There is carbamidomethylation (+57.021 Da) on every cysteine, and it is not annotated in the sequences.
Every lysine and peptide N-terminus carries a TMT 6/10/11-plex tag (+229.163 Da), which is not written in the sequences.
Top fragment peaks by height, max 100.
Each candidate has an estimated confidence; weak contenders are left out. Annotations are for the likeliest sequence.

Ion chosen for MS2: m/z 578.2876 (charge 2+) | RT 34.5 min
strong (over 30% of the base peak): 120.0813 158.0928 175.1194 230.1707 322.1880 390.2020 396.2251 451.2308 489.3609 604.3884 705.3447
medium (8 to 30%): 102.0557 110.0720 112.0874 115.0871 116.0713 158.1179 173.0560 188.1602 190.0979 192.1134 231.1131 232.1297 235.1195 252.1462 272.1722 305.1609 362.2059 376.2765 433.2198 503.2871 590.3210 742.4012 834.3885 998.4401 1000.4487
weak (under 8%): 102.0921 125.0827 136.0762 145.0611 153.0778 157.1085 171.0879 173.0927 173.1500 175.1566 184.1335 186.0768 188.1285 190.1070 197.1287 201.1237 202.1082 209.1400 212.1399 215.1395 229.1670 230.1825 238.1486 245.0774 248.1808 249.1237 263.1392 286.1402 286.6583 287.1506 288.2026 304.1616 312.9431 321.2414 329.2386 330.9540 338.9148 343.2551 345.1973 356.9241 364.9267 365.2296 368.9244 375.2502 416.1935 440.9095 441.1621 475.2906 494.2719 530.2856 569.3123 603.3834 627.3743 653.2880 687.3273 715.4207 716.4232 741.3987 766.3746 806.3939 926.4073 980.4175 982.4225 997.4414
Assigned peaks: 175.1194 y1; 322.1880 y2; 451.2308 y3; 653.2880 y5; 766.3746 y6; 390.2020 b1; 503.2871 b2; 590.3210 b3; 705.3447 b4; 834.3885 b5; 157.1085 y1-H2O; 158.0928 y1-NH3; 305.1609 y2-NH3; 433.2198 y3-H2O; 362.2059 a1; 475.2906 a2; 806.3939 a5; 201.1237 int LS; 245.0774 int DE; 102.0557 imm E; 112.0874 imm R-NH3; 120.0813 imm F; 230.1707 whole tag
Best candidate: CLSDEFR
Reliability: 0.95
PTMs: only the fixed ones; Theoretical neutral mass: 1154.5593 Da; Precursor error: +1.2 ppm; Explained intensity: 50%; Backbone bonds with an ion: 6 of 6; Protein: Zinc finger MYND domain-containing protein 11 (Zmynd11, Q8R5C8); Protein's organism: Mus musculus; Precursor neutral mass: 1154.561 Da; Stretches of unproven order: none

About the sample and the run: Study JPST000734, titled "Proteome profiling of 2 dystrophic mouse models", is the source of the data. Organism of origin: Mus musculus. The digestion used trypsin. The peptide ions were fragmented by HCD; the mass spectrometer was Q Exactive.